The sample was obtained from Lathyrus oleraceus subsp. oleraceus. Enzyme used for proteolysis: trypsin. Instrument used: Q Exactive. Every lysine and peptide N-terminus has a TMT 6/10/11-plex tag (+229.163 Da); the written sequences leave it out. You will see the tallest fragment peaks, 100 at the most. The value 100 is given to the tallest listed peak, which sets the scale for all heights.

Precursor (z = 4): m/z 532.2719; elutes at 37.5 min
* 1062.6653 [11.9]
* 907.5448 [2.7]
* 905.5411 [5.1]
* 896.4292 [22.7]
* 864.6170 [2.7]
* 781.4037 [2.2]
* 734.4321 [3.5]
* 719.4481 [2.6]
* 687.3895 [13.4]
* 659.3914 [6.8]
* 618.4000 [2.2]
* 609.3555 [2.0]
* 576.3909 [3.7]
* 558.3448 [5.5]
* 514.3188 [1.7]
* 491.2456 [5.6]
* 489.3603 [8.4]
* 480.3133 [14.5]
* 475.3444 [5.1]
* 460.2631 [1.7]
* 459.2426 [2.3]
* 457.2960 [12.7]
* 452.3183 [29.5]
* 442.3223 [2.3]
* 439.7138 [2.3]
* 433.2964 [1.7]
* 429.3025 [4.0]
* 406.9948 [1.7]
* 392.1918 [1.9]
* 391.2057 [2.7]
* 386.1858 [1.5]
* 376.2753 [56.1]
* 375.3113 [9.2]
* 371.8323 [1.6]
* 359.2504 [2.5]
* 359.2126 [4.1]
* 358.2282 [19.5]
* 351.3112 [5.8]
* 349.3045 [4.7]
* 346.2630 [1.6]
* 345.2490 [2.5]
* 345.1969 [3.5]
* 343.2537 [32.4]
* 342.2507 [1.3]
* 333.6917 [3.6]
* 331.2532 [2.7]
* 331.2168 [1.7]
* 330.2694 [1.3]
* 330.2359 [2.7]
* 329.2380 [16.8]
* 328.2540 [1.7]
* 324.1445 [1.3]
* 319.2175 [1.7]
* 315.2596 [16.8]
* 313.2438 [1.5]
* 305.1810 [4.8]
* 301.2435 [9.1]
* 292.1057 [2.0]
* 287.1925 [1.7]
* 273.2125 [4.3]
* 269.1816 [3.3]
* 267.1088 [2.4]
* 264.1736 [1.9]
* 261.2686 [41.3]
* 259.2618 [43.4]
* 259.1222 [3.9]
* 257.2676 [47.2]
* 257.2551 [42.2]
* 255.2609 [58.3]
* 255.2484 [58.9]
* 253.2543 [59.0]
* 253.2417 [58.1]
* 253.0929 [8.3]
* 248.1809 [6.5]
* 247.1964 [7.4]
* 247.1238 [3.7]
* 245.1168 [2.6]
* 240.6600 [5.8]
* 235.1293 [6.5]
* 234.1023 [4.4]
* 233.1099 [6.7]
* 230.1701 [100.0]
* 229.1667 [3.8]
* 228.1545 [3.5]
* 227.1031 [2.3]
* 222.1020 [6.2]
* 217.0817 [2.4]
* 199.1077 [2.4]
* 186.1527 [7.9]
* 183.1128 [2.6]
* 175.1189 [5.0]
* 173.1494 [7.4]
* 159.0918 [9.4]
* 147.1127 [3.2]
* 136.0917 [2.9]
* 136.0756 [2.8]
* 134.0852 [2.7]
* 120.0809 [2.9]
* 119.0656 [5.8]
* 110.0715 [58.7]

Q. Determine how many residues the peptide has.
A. 14 residues.

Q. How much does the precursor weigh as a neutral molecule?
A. The neutral mass is 2125.058 Da, from (m/z − 1.00728) × 4.

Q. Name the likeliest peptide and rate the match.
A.
  LHEGDDWHDTDTVK - 0.99

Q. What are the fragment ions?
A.
110.0715	Imm-H
159.0918	Imm-W
230.1701	cleaved tag
240.6600	b2(2+)
305.1810	b3(2+)
315.2596	a1
333.6917	b4(2+)
343.2537	b1
359.2504	y1-NH3
376.2753	y1
391.2057	b5(2+)
439.7138	b6-H2O(2+)
452.3183	a2
475.3444	y2
480.3133	b2
576.3909	y3
609.3555	b3
781.4037	b5
896.4292	b6